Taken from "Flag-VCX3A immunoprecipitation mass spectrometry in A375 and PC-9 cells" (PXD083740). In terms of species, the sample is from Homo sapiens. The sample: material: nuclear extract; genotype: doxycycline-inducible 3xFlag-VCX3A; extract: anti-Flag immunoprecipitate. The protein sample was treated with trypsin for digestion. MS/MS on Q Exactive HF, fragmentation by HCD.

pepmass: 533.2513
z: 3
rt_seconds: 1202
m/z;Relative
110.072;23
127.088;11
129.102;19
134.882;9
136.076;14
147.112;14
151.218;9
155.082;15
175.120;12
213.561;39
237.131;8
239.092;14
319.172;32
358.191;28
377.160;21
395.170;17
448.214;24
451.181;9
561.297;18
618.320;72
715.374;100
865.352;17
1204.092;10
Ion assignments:
  110.072 immonium H
  127.088 PG-CO internal
  155.082 PG internal
  175.120 y1
  319.172 y3
  358.191 y7++
  377.160 b3-H2O
  395.170 b3
  448.214 y4
  561.297 y5
  618.320 y6
  715.374 y7
  865.352 b8-H2O
Assignment: EQHLGC[Carbamidomethyl]GTPGLEGSR, 99%
Matched intensity: 73% | Backbone bonds with an ion: 7 of 14 | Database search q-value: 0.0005 | From protein: Histone-lysine N-methyltransferase 2D (KMT2D, O14686) | Protein's organism: Homo sapiens | Observed mass: 1596.732 Da | Stretches of unproven order: E1-H3, L4-T8, G13-S14